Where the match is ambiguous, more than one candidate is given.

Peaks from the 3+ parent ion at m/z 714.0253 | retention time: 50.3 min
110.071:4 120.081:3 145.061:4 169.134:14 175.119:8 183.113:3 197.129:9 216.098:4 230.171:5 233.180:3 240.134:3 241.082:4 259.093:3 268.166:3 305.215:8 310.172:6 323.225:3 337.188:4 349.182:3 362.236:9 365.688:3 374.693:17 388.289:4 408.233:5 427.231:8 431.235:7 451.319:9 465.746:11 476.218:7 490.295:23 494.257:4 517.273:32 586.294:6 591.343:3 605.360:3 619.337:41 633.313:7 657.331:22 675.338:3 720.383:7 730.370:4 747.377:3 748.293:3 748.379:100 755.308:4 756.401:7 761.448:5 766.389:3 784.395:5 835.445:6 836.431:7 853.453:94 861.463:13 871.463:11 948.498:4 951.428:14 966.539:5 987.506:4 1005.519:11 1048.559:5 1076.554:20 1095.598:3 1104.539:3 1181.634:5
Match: [+304.2071]-GQEEISGALPVAS[+79.9663]PASSR
Posterior probability: 0.99
Also possible: none
Elemental formula: C81[13C]7H148N23[15N]2O34P; Mass error: +0.3 ppm; Share of listed intensity explained: 77%; Bonds covered: 13 of 17; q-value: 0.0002; From protein: Methionine synthase reductase (MTRR, Q9UBK8); Position in protein: 159-176; Species: Homo sapiens; Precursor neutral mass: 2139.054 Da
Fragment ions:
  145.061 int SG
  169.134 int PV-CO
  175.119 y1
  197.129 int PV
  216.098 int SGA
  241.082 int EE-H2O
  259.093 int EE
  268.166 int PVA
  305.215 tag ion
  349.182 y3
  362.236 b1
  427.231 y9-H3PO4^2
  476.218 y9^2
  490.295 b2
  517.273 y5
  586.294 y6-H3PO4
  591.343 a3
  619.337 b3
  657.331 y7-H3PO4
  720.383 a4
  730.370 b4-H2O
  748.379 b4
  755.308 y7
  756.401 y8-H3PO4
  853.453 y9-H3PO4
  861.463 b5
  948.498 b6
  951.428 y9
  966.539 y10-H3PO4
  987.506 b7-H2O
  1005.519 b7
  1048.559 a8
  1076.554 b8
  1181.634 y13-H3PO4

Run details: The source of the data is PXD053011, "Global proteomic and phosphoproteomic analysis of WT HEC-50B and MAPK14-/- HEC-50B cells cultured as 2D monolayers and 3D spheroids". Biological source: Homo sapiens. The sample: strain: HEC-50B; material: cells; time: 12 days culture; extract: phosphopeptides (Fe-NTA enrichment); mixed conditions: wild type and MAPK14 knockout, 2D monolayer and 3D spheroid; fraction: 1. The enzyme used for digestion was trypsin. The measurements used Orbitrap Exploris 480 as the mass spectrometer and HCD for fragmentation.